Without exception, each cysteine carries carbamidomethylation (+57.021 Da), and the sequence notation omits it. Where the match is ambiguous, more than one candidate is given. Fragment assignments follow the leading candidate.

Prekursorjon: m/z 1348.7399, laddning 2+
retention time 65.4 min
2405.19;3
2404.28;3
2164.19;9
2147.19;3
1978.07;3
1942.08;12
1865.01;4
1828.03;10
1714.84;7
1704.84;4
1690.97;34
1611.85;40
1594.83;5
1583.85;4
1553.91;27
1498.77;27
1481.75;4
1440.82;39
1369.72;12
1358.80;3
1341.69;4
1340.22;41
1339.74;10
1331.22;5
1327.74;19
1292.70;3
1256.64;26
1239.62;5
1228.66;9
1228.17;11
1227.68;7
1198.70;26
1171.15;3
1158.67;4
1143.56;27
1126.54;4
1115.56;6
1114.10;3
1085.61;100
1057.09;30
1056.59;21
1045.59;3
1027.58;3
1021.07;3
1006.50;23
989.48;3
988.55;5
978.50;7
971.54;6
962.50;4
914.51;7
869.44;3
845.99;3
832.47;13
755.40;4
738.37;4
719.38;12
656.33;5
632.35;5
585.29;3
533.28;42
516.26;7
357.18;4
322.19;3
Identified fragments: 322.19 y_2 +FR | 533.28 y_4 +PN | 632.35 y_5 +V | 719.38 y_6 +S | 832.47 y_7 +L | 1085.61 y_10 +PGV | 1198.70 y_11 +I | 1327.74 y_12 +E | 1440.82 y_13 +L | 1553.91 y_14 +I | 1690.97 y_15 +H | 845.99 y_15++ | 1828.03 y_16 +H | 914.51 y_16++ | 1942.08 y_17 +N | 971.54 y_17++ | 1021.07 y_18++ +V | 1056.59 y_19++ +A | 1114.10 y_20++ +D | 1227.68 y_22++ +NL | 357.18 b_3 +IEN | 585.29 b_5 +LD | 656.33 b_6 +A | 755.40 b_7 +V | 869.44 b_8 +N | 1006.50 b_9 +H | 1143.56 b_10 +H | 1256.64 b_11 +I | 1369.72 b_12 +L | 1498.77 b_13 +E | 1611.85 b_14 +I | 1865.01 b_17 +PGV | 1978.07 b_18 +L | 2164.19 b_20 +SV | 516.26 y_4-NH3 | 738.37 b_7-NH3 | 1126.54 b_10-NH3 | 1239.62 b_11-NH3 | 1481.75 b_13-NH3 | 1594.83 b_14-NH3 | 978.50 a_9 | 1115.56 a_10 | 1228.66 a_11 | 1583.85 a_14 | 1340.22 precursor-NH3++ | 1057.09 y_19++ isotope | 1228.17 y_22++ isotope
Ranking:
  IENLDAVNHHILEIPGVLSVPNFR: high
Formula: C122H194N34O35; Calculated mass: 2695.4446 Da; Error: +7.7 ppm; Taxon: Photorhabdus laumondii; Precursor neutral mass: 2695.465 Da

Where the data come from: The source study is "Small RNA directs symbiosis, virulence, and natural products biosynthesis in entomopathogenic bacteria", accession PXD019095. The sample was taken from Photorhabdus laumondii. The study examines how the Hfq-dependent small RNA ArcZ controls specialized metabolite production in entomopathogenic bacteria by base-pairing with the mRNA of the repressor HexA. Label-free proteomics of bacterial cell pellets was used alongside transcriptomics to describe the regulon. The sample was digested using trypsin. Note that the instrument was Q Exactive.